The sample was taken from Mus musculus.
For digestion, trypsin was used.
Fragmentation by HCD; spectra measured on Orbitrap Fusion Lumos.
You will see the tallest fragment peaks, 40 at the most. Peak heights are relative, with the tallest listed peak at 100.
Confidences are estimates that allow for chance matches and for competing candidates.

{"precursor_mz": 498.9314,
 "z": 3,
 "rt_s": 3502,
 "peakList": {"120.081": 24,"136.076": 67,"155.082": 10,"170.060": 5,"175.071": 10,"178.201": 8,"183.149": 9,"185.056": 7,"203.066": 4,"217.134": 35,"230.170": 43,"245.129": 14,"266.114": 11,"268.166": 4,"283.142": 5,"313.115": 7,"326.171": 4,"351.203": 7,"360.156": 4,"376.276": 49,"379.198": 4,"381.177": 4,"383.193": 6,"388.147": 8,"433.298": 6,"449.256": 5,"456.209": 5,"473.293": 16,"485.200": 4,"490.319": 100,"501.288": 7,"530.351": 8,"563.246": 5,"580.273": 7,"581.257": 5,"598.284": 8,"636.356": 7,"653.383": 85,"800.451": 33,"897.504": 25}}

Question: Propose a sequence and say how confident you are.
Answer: DSQGPLPFYNK[TMT6plex] (confident, 99%)

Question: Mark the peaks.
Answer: 490.32 is y2, 653.38 is y3, 136.08 is imm(Y), 376.28 is y1, 230.17 is cleaved tag, 217.13 is int(PF-CO), 800.45 is y4, 897.50 is y5, 120.08 is imm(F), 473.29 is y2-NH3, 245.13 is int(PF), 175.07 is a2, 155.08 is int(GP), 388.15 is b4, 598.28 is b6, 636.36 is y3-NH3, 580.27 is b6-H2O, 185.06 is b2-H2O, 313.12 is b3-H2O, 449.26 is y5++, 283.14 is int(QGP), 581.26 is b6-NH3, 485.20 is b5, 203.07 is b2, 268.17 is int(GPL)

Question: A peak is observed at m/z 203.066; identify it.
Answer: Peak at m/z 203.066, assigned b2: the first 2 residues (DS), charge 1+.

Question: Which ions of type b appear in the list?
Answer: b2, b4, b5 and b6.

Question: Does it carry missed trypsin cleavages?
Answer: None.

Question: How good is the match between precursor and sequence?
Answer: Referenced to the computed m/z of 498.9312, the error is +0.4 ppm.